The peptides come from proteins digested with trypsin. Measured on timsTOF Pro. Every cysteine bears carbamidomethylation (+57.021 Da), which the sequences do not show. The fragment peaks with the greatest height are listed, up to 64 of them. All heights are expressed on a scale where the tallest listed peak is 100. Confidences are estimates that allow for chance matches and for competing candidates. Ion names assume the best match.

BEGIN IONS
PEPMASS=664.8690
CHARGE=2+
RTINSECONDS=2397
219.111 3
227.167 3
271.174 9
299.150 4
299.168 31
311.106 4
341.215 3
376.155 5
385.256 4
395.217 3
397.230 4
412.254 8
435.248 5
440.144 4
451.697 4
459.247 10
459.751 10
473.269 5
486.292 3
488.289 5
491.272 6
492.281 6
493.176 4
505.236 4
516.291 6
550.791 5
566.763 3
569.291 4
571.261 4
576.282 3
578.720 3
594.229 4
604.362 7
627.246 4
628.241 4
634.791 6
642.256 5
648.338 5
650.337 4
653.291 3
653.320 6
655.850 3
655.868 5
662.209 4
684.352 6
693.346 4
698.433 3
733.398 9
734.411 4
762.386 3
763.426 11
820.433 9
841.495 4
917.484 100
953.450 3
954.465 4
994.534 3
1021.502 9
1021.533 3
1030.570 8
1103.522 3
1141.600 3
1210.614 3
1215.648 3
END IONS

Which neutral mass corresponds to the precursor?
1327.723 Da = 2 × (m/z − 1.00728).

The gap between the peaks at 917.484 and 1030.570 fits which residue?
The difference is 113.086, which corresponds to leucine or isoleucine (L/I), residue mass 113.084.

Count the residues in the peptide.
13 amino acid residues.

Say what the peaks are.
917.484 is y9; 299.168 is b3; 459.751 is y9^2 iso1; 459.247 is y9^2; 733.398 is y7; 271.174 is a3; 820.433 is y8; 1030.570 is y10; 412.254 is b4; 604.362 is y6; 491.272 is y5; 492.281 is b5-NH3; 655.868 is parent-H2O^2; 473.269 is y5-H2O; 1215.648 is y12; 1141.600 is y11-NH3

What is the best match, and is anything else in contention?
IGQLPSELGSLSK
Estimated probability: 0.99

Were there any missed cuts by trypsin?
There are none.